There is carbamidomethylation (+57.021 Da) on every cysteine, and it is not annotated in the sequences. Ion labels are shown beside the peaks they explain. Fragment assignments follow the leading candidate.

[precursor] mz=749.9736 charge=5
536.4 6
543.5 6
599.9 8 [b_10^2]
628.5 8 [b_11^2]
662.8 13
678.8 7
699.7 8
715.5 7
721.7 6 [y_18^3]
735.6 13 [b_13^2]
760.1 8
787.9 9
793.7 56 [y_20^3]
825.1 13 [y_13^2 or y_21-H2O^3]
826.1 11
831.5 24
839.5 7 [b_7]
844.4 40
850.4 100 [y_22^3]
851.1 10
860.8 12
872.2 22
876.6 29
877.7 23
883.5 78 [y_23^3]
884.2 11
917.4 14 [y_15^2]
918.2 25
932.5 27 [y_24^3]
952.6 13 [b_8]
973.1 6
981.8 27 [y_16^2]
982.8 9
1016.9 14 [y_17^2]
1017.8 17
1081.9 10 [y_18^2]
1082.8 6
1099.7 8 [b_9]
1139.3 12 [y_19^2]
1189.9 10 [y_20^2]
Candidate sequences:
  IMTEHLNIFVGLTDEAQNAEIMIEKEEDQKEK, 90%
Error: +2.4 ppm
Bond coverage: 11 of 31
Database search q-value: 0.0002
Taxon: Staphylococcus aureus

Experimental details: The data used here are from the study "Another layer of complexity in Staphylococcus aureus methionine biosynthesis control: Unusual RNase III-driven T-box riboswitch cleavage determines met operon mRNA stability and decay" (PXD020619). Sample species: Staphylococcus aureus subsp. aureus str. Newman. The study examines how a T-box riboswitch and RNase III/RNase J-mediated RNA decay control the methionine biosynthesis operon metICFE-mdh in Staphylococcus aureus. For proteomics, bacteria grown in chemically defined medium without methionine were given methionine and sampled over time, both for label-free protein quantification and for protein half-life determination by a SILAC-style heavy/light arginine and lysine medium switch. Proteins were digested with trypsin. The fragments were produced by CID. MS2 resolution: low (0.5 m/z tolerance).